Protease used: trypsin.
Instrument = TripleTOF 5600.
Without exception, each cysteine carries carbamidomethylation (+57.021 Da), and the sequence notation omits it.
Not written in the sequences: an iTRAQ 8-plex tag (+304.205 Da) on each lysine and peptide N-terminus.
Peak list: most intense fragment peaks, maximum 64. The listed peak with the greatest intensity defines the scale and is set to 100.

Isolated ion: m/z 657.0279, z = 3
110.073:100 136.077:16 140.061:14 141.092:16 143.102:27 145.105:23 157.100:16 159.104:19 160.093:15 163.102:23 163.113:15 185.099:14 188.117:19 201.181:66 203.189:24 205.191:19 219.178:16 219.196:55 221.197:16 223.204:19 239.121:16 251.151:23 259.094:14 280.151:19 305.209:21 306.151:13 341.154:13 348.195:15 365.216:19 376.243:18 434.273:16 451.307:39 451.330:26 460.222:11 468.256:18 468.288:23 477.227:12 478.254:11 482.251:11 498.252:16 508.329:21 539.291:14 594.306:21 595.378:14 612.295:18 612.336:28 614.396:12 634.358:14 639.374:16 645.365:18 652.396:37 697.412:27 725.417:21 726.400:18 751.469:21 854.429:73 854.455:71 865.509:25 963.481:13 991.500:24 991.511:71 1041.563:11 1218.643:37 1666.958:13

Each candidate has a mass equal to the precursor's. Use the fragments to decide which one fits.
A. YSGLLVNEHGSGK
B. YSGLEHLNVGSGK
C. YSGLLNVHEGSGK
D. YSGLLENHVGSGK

The answer is B. Series b and y, matched ions: 4 for A, 9 for B, 4 for C and 6 for D.

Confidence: 99%
Annotation:
595.38 → y(3)
652.40 → y(4)
751.47 → y(5)
865.51 → y(6)
612.34 → b(3)
725.42 → b(4)
854.46 → b(5)
991.51 → b(6)
1218.64 → b(8)
110.07 → imm H
136.08 → imm Y